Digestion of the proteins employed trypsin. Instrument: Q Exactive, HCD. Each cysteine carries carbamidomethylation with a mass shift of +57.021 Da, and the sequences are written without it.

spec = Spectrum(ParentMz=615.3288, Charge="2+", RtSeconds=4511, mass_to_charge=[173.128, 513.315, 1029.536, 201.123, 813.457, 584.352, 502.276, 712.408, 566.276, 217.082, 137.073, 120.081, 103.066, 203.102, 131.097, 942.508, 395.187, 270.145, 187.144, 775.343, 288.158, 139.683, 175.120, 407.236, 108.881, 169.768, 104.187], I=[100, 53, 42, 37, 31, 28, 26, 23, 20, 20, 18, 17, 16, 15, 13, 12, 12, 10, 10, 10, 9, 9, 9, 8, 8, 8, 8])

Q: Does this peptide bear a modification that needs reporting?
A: No, none.

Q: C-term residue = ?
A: Arginine (R).

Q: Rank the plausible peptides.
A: SLSETQAPIGAR (high, 99%)

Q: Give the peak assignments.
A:
a2 173.128
y1 175.120
b2 201.123
SE internal 217.082
b3-H2O 270.145
b3 288.158
y8 2+ 407.236
y5 513.315
y6 584.352
y7 712.408
y8 813.457
y9 942.508
y10 1029.536

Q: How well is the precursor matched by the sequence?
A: The error is +1.5 ppm relative to the theoretical m/z of 615.3279.

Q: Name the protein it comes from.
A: Rhodanese domain-containing protein (LOC112288082, A0A2K1JYR4), residues 70 to 81.

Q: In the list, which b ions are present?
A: b2 and b3.

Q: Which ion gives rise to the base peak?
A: m/z 173.128 is a2: the first 2 residues (SL), charge 1+, minus CO.